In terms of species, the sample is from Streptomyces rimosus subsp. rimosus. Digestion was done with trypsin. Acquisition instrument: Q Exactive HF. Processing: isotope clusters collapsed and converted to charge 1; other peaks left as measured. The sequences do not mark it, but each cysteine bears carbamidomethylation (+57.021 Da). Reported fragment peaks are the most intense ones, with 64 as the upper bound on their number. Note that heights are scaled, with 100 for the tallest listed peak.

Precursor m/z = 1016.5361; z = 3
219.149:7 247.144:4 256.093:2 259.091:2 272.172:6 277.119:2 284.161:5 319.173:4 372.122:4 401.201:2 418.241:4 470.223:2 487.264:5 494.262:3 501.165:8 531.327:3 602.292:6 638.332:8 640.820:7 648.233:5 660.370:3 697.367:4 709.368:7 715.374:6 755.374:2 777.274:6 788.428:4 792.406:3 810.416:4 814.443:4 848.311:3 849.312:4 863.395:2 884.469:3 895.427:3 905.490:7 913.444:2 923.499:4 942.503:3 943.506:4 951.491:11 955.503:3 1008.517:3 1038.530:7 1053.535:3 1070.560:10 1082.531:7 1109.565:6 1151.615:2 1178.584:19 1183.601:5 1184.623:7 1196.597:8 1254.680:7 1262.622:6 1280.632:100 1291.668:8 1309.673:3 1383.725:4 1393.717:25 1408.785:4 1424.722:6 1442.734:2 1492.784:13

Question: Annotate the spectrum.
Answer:
319.173  y3
418.241  y4
531.327  y5
660.370  y6
788.428  y7
951.491  y8
1082.531  y9
1280.632  y11
640.820  y11++
1393.717  y12
697.367  y12++
1492.784  y13
247.144  b2
884.469  b8
955.503  b9
1442.734  b14
1262.622  y11-H2O
1424.722  b14-H2O
219.149  a2
284.161  internal-PVS
401.201  internal-ATID
638.332  internal-PVSPAW

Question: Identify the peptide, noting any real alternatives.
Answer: FVPVSPAWATIDASLVLPTMYQEIVSGR (confidence 99%)

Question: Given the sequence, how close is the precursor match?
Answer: Calculation gives m/z 1016.5352, hence an error of +0.9 ppm.

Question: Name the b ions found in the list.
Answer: b2, b8, b9 and b14.